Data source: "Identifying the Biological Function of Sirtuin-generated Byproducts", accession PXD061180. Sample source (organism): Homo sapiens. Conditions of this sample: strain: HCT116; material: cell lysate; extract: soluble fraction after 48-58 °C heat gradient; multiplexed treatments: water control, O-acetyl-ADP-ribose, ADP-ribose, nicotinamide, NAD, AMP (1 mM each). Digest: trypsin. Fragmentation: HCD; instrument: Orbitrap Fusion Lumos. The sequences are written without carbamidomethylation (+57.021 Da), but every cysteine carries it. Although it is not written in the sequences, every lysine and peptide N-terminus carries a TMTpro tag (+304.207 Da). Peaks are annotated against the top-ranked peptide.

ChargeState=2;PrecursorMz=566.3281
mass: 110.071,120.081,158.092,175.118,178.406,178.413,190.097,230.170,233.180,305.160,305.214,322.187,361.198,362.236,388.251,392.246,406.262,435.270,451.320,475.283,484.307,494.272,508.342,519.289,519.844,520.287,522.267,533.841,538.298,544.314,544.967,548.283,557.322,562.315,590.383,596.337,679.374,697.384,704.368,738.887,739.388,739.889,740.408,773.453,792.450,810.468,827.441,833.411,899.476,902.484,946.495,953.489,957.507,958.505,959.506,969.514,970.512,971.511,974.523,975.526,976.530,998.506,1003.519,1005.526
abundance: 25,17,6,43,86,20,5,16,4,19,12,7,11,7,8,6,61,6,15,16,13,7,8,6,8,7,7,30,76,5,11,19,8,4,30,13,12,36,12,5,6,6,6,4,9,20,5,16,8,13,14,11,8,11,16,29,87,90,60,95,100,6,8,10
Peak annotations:
ion	m/z
y1+ +R	175.118
y2+ +F	322.187
y3+ +I	435.270
y6+ +GFT	740.408
b1+ +S	392.246
b3+ +GF	596.337
b4+ +T	697.384
b5+ +I	810.468
y1-NH3+	158.092
y2-NH3+	305.160
y4-NH3+	519.289
b4-H2O+	679.374
b5-H2O+	792.450
p-H2O++	557.322
imm F	120.081
cleaved tag	305.214
Best hit: SGFTIFR (very high)
PTMs: only the fixed ones
Formula: C47[13C]7H83N11[15N]2O13
Monoisotopic mass: 1130.6409 Da
Precursor mass error: +0.7 ppm
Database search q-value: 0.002
Taxon: Homo sapiens
Cleavage: one end was not made by the enzyme
Residues the ladder does not order: G2-F3